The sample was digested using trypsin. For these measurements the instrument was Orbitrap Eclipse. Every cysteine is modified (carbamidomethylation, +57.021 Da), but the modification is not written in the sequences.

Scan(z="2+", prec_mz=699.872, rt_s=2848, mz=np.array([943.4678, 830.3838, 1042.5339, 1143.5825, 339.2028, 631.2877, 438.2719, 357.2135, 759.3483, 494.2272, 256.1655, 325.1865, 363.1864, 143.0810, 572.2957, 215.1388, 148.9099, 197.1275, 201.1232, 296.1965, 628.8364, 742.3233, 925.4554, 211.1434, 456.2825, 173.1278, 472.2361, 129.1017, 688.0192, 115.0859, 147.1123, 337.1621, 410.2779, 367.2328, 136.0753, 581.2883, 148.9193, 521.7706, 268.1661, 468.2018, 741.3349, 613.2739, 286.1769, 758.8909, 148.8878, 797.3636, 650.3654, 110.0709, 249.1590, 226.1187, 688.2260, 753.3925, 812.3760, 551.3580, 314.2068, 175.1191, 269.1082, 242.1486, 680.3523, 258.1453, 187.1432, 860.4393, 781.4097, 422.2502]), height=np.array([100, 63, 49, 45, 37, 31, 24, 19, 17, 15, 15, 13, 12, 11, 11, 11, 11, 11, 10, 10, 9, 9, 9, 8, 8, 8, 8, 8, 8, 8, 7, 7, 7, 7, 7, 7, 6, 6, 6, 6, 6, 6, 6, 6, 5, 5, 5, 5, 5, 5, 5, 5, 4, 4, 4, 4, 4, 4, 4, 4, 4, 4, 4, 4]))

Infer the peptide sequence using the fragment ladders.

Taking the precursor at m/z 699.872 with its charge of 2+, we get a neutral mass of 1397.729 Da.

Here is the y series, read from the C-terminus and starting from water plus a proton (19.018):
y1 147.1123: +128.0945 = K
y3 363.1864: +216.0741 = a mass that would fit D + T, or E + S
y4 494.2272: +131.0408 = M
y5 631.2877: +137.0605 = H
y6 759.3483: +128.0606 = Q
y7 830.3838: +71.0355 = A
y8 943.4678: +113.0840 = L/I
y9 1042.5339: +99.0661 = V
y10 1143.5825: +101.0486 = T
Delta mass, final y ion to intact peptide (MH+): 255.15 = a mass that would fit R + V

b ladder (N-terminus first), start = proton (1.007):
b2 143.0810: +142.0737 = possibly A + A
b3 256.1655: +113.0845 = L/I
b4 357.2135: +101.0480 = T
b5 456.2825: +99.0690 = V

Together the steps give [142.0737 Da]LTVLAQHM[216.0741 Da]K, with each open stretch written as its mass. L is written for L/I.

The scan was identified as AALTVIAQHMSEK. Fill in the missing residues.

142.0737 Da is AA, whose residues add up to 142.074.
216.0741 Da is SE, whose residues add up to 216.075.
The peptide's calculated mass is 1397.734 Da.

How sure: 99%
Fragment matches: 110.0709 is H immonium | 115.0859 is a2 | 129.1017 is y1-H2O | 143.0810 is b2 | 147.1123 is y1 | 173.1278 is TV-CO internal | 187.1432 is LT-CO internal | 197.1275 is LT-H2O internal | 201.1232 is TV internal | 215.1388 is LT internal | 256.1655 is b3 | 258.1453 is y2-H2O | 268.1661 is ALT-H2O internal | 269.1082 is HM internal | 286.1769 is ALT internal | 296.1965 is LTV-H2O internal | 314.2068 is LTV internal | 337.1621 is AQH internal | 339.2028 is b4-H2O | 357.2135 is b4 | 363.1864 is y3 | 438.2719 is b5-H2O | 456.2825 is b5 | 468.2018 is AQHM internal | 472.2361 is y8++ | 494.2272 is y4 | 521.7706 is y9++ | 551.3580 is b6-H2O | 572.2957 is y10++ | 613.2739 is y5-H2O | 628.8364 is y11++ | 631.2877 is y5 | 741.3349 is y6-H2O | 742.3233 is y6-NH3 | 759.3483 is y6 | 812.3760 is y7-H2O | 830.3838 is y7 | 925.4554 is y8-H2O | 943.4678 is y8 | 1042.5339 is y9 | 1143.5825 is y10